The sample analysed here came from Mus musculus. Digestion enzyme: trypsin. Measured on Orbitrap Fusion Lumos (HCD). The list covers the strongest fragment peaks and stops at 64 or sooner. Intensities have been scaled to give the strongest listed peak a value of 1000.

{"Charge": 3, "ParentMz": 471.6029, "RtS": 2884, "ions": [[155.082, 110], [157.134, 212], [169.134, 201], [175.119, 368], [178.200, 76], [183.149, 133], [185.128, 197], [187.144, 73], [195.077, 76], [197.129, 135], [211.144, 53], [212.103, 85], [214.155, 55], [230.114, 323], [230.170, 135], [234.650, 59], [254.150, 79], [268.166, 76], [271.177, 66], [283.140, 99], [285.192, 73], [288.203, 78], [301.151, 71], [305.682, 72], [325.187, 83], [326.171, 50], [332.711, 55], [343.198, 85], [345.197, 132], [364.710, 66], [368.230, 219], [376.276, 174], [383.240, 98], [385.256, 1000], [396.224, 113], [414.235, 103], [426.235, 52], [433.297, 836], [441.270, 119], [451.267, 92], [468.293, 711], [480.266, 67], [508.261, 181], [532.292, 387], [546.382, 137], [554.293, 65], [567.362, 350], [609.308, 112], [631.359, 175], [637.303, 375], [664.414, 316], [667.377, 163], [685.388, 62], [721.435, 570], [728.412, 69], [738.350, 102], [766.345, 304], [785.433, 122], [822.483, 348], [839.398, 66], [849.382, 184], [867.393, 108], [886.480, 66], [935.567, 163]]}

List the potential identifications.
- LATQLTGPVM(+15.99)PIR [99%]

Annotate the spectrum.
385.256 [y3], 468.293 [y4-CH4SO], 721.435 [y7-CH4SO], 532.292 [y4], 175.119 [y1], 567.362 [y5-CH4SO], 822.483 [y8-CH4SO], 664.414 [y6-CH4SO], 368.230 [y3-NH3], 157.134 [a2], 185.128 [b2], 631.359 [y5], 935.567 [y9-CH4SO], 667.377 [b7-H2O], 785.433 [y7], 396.224 [b4-H2O], 414.235 [b4], 283.140 [ATQ-H2O internal], 343.198 [TQL internal], 325.187 [TQL-H2O internal], 254.150 [GPV internal], 288.203 [y2], 268.166 [b3-H2O], 301.151 [ATQ internal], 728.412 [y6], 271.177 [y2-NH3], 886.480 [y8], 364.710 [y6²⁺], 685.388 [b7], 332.711 [y6-CH4SO²⁺]